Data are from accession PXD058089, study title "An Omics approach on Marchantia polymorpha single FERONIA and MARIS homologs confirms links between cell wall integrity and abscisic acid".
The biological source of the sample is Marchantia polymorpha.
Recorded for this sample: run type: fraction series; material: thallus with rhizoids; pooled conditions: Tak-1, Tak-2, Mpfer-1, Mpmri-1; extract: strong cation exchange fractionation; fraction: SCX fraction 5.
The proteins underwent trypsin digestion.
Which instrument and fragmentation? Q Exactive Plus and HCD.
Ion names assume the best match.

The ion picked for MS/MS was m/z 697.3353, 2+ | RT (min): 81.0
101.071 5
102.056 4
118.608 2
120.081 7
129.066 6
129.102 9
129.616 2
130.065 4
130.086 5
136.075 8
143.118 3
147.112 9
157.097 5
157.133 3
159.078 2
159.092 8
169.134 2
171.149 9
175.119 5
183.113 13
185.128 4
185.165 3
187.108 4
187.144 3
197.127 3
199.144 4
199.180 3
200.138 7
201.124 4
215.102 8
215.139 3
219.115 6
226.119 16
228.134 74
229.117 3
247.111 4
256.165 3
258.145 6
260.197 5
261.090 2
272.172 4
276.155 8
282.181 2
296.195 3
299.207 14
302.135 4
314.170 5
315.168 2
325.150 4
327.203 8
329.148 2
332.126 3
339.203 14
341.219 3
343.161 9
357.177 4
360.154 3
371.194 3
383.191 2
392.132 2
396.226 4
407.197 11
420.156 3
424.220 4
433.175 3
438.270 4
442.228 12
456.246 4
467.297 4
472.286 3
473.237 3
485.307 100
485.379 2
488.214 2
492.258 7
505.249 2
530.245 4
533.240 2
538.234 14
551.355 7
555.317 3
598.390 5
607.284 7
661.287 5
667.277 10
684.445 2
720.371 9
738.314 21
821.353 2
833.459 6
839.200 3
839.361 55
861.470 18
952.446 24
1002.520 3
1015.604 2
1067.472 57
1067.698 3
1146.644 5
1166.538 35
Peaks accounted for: 147.112 (y1 +K), 276.155 (y2 +E), 407.197 (y3 +M), 538.234 (y4 +M), 667.277 (y5 +E), 738.314 (y6 +A), 839.361 (y7 +T), 952.446 (y8 +I), 1067.472 (y9 +D), 1166.538 (y10 +V), 129.066 (b2 +AG), 228.134 (b3 +V), 327.203 (b4 +V), 442.228 (b5 +D), 555.317 (b6 +I), 129.102 (y1-H2O), 130.086 (y1-NH3), 258.145 (y2-H2O), 821.353 (y7-H2O), 424.220 (b5-H2O), 101.071 (a2), 200.138 (a3), 299.207 (a4), 157.097 (GV internal), 171.149 (VV-CO internal), 187.108 (VD-CO internal), 187.144 (IT-CO internal), 197.127 (IT-H2O internal), 199.144 (VV internal), 201.124 (DI-CO internal), 215.102 (VD internal), 215.139 (IT internal), 229.117 (DI internal), 256.165 (GVV internal), 261.090 (EM internal), 302.135 (TAE internal), 314.170 (VVD internal), 332.126 (AEM internal), 371.194 (GVVD internal), 392.132 (EMM internal), 433.175 (TAEM internal), 102.056 (immonium E)
First choice: AGVVDITAEMMEK (prob. 90%)
Chemical formula: C58H100N14O21S2
Mass error: -4.9 ppm
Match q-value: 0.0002
Protein match: Armadillo repeat-containing domain-containing protein (AXG93_154s2120, A0A176VLV8)
Order taken from the database: A1-G2